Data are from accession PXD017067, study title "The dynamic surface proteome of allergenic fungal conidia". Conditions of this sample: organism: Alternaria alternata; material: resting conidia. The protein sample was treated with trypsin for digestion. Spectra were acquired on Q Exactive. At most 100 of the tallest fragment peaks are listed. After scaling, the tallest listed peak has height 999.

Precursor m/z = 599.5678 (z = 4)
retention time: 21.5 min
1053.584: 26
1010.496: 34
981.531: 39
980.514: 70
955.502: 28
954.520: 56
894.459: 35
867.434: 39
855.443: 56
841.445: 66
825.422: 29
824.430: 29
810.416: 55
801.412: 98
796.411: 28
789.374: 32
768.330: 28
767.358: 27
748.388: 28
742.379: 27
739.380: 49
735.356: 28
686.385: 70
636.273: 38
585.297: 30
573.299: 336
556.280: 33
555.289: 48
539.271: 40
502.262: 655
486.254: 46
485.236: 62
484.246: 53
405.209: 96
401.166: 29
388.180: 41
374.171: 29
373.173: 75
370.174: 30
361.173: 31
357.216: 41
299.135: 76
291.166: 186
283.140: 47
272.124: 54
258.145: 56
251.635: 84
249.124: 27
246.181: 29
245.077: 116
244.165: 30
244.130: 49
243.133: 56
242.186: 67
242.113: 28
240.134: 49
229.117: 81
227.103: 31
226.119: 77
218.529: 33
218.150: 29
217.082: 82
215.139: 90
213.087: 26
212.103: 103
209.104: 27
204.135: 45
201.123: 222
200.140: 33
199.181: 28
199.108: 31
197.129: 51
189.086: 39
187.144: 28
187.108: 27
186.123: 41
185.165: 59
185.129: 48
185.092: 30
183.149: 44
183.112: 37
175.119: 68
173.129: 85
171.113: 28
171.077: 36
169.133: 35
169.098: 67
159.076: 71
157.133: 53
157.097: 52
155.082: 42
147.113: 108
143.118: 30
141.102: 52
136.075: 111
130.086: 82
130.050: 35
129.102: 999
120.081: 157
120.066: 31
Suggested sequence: LKDELTGHDKTVTGVDIAPNSGK 99%
Mods: none
Molecular formula: C102H171N29O37
Share of listed intensity explained: 53%
Order taken from the database: L1-K2, L5-H8, D9-G14
Fragment ions:
147.113,y(1)
204.135,y(2)
291.166,y(3)
405.209,y(4)
502.262,y(5)
251.635,y(5)++
573.299,y(6)
686.385,y(7)
801.412,y(8)
955.502,y(19)++
539.271,y(21)++++
242.186,b(2)
357.216,b(3)
486.254,b(4)
894.459,b(8)
748.388,b(14)++
855.443,b(16)++
129.102,y(1)-H2O
130.086,y(1)-NH3
186.123,y(2)-H2O
187.108,y(2)-NH3
388.180,y(4)-NH3
484.246,y(5)-H2O
485.236,y(5)-NH3
555.289,y(6)-H2O
739.380,b(14)-H2O++
240.134,int(VTG-H2O)
258.145,int(VTG)
272.124,int(GVD)
283.140,int(APN)
299.135,int(PNS)
370.174,int(APNS)
373.173,int(KDE)